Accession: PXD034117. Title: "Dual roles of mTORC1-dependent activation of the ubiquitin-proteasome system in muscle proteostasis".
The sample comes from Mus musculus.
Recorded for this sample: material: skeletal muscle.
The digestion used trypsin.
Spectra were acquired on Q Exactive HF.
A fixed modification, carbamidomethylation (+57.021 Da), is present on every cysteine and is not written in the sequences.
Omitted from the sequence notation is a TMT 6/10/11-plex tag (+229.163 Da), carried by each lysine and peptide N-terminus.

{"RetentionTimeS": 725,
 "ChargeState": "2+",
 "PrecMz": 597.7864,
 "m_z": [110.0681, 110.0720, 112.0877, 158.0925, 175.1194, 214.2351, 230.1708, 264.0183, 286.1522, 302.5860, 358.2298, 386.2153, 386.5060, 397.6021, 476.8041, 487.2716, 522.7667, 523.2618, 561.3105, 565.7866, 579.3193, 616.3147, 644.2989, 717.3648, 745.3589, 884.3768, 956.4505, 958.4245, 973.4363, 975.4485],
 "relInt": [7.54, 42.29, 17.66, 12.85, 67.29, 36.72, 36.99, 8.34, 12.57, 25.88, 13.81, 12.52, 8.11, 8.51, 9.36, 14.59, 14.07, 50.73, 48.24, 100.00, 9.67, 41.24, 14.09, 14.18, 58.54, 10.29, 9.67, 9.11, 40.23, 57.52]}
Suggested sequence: QEEEM[Oxidation]QR [very high]
Molecular formula: C44[13C]4H80N13[15N]O19S | Calculated monoisotopic mass: 1193.5549 Da | Error: +2.8 ppm | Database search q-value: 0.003 | From protein: Myosin-7B (Myh7b, A2AQP0) | Location: 1466-1472 | Organism: Mus musculus
Peak identities:
m/z 112.0877: imm R-NH3
m/z 158.0925: y1-NH3
m/z 175.1194: y1
m/z 230.1708: cleaved tag
m/z 286.1522: y2-NH3
m/z 358.2298: b1
m/z 386.2153: y3-CH4SO
m/z 487.2716: b2
m/z 565.7866: precursor-CH4SO++
m/z 616.3147: b3
m/z 644.2989: y5-CH4SO
m/z 717.3648: a4
m/z 745.3589: b4
m/z 956.4505: b6-CH4SO